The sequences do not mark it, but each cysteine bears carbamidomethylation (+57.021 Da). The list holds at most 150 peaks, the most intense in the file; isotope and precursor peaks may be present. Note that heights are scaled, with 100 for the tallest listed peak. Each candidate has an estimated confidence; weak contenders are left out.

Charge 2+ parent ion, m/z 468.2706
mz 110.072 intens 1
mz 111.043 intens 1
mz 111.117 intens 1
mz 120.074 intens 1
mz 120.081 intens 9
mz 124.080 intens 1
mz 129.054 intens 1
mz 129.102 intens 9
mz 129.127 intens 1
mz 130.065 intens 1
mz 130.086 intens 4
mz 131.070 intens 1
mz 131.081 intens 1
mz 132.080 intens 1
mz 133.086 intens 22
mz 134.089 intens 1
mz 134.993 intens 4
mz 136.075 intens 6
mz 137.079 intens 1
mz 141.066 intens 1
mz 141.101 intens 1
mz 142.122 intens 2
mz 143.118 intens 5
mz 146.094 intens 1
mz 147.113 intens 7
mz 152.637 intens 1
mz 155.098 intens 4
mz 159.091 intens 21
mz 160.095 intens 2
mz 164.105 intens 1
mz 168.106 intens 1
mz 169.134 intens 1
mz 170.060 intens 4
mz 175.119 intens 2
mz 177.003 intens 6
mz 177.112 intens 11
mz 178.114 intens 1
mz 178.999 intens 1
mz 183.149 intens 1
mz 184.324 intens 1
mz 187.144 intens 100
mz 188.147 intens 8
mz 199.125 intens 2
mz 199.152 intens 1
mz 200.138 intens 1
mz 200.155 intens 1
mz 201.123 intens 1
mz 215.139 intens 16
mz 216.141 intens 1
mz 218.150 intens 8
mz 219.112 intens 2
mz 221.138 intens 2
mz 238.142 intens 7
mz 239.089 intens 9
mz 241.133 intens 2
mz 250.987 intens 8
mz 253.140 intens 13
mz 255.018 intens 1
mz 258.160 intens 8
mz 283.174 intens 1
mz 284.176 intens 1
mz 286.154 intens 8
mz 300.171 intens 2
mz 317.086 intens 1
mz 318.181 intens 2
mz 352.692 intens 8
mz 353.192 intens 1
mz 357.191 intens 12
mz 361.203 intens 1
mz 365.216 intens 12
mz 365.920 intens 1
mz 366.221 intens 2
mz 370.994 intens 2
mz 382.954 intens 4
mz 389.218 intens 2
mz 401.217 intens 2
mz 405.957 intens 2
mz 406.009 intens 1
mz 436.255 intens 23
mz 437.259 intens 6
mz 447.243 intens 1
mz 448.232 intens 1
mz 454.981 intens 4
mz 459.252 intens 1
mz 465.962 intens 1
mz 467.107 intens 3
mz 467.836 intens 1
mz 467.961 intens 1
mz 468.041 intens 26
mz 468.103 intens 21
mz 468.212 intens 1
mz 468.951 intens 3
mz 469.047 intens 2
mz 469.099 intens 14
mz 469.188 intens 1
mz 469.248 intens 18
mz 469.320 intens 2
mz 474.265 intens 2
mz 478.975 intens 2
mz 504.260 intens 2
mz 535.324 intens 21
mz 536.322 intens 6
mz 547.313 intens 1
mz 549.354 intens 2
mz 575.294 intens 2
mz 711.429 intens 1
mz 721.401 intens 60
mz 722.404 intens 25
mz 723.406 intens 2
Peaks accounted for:
* 147.113 = y1
* 218.150 = y2
* 365.216 = y3
* 436.255 = y4
* 535.324 = y5
* 721.401 = y6
* 361.203 = y6 2+
* 215.139 = b2
* 401.217 = b3
* 129.102 = y1-H2O
* 130.086 = y1-NH3
* 200.138 = y2-H2O
* 201.123 = y2-NH3
* 352.692 = y6-NH3 2+
* 187.144 = a2
* 219.112 = internal AF
* 258.160 = internal WV-CO
* 286.154 = internal WV
* 300.171 = internal LW
* 318.181 = internal VAF
* 357.191 = internal WVA
* 389.218 = internal VAFA
* 504.260 = internal WVAF
* 120.081 = imm(F)
* 159.091 = imm(W)
* 160.095 = imm(W) 13C
* 188.147 = a2 13C
* 216.141 = b2 13C
* 353.192 = y6-NH3 2+ 13C
* 366.221 = y3 13C
* 437.259 = y4 13C
* 536.322 = y5 13C
* 722.404 = y6 13C
* 723.406 = y6 13C2
Putative peptide: TLWVAFAK - 99%
Mods: none; Explained intensity: 60%; Backbone bonds with an ion: 6 of 7; Source protein: Pre-mRNA-splicing factor SYF1 (XAB2, Q9HCS7); Organism: Homo sapiens; Neutral mass: 934.527 Da; Order not shown by the fragments: T1-L2

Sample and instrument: Organism(s): Homo sapiens. MS/MS fragmentation: HCD.